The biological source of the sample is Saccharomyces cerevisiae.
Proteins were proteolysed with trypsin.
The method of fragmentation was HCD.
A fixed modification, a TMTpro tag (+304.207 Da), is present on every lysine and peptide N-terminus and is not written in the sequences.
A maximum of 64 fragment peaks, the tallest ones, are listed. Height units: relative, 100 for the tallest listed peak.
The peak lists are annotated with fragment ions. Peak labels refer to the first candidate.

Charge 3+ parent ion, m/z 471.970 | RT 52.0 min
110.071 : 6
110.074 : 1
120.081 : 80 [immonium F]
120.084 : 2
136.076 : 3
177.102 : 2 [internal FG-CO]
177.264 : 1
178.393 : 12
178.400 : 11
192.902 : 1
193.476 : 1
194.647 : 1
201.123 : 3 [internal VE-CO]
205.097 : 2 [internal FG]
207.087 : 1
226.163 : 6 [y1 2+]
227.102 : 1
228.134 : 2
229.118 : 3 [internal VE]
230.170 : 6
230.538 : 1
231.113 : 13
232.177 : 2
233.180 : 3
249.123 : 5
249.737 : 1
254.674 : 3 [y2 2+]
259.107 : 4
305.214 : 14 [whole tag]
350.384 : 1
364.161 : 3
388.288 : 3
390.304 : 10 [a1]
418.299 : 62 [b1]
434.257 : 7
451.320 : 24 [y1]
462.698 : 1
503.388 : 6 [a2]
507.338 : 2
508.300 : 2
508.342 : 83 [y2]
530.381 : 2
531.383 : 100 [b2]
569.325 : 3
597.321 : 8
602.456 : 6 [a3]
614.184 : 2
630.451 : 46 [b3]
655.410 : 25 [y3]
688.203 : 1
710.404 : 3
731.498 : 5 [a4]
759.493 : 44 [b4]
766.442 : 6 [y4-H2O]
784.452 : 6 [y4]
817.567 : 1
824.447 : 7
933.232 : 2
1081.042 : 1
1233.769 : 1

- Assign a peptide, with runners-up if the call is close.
  LLVEFGK [very strong, 99%]

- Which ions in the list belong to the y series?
  y1, y2, y3 and y4.

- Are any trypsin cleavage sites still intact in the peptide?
  Missed cleavages: none.

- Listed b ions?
  b1, b2, b3 and b4.